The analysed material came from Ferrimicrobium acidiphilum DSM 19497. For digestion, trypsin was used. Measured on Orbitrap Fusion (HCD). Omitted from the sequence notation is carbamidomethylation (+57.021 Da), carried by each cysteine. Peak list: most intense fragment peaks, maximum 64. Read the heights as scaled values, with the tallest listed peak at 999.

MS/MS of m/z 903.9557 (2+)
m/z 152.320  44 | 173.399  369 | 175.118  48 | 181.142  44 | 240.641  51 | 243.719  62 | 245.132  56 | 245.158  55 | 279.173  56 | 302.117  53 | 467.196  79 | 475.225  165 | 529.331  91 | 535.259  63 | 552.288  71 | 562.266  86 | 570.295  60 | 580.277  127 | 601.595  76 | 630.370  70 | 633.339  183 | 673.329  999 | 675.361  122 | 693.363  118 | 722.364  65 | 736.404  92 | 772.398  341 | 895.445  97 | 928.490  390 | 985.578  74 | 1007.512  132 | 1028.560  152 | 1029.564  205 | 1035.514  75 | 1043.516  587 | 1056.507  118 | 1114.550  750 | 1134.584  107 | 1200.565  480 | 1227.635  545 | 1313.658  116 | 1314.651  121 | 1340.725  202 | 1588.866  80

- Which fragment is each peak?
  175.118 (y1 +R), 475.225 (y4 +NEG), 673.329 (y6 +PT), 772.398 (y7 +V), 928.490 (y9 +GV), 1043.516 (y10 +D), 1114.550 (y11 +A), 1227.635 (y12 +L), 1340.725 (y13 +L), 467.196 (b4), 580.277 (b5 +L), 693.363 (b6 +L), 1035.514 (b10), 1134.584 (b11 +V), 302.117 (b3-H2O), 562.266 (b5-H2O), 675.361 (b6-H2O), 1314.651 (b13-H2O), 552.288 (a5), 895.445 (precursor-NH3++)

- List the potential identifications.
  AM[+15.9949]TFLLADGVVPTNEGR 99%